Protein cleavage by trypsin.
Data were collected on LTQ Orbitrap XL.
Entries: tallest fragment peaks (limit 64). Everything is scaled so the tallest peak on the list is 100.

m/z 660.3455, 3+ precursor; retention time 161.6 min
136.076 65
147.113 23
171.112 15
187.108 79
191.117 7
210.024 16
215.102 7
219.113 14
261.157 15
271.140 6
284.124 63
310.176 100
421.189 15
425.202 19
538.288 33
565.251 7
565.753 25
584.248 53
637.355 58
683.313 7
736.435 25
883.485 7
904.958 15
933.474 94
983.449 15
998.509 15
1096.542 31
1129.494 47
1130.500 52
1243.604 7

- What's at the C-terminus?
  It is lysine (K).

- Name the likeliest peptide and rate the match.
  IGSLRPGNDADFVVLDYK, probability 0.99

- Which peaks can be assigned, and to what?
  147.113 → y1
310.176 → y2
425.202 → y3
538.288 → y4
637.355 → y5
883.485 → y7
998.509 → y8
904.958 → y16²⁺
933.474 → y17²⁺
171.112 → b2
1096.542 → b11
1243.604 → b12
136.076 → imm Y

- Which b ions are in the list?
  b2, b11 and b12.

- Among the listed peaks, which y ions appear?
  y1, y2, y3, y4, y5, y7, y8, y16 and y17.

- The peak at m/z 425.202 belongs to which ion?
  Identity of m/z 425.202: y3 - the last 3 residues (DYK), charge 1+.

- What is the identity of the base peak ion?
  The peak at m/z 310.176 comes from y2, that is, the last 2 residues (YK), charge 1+.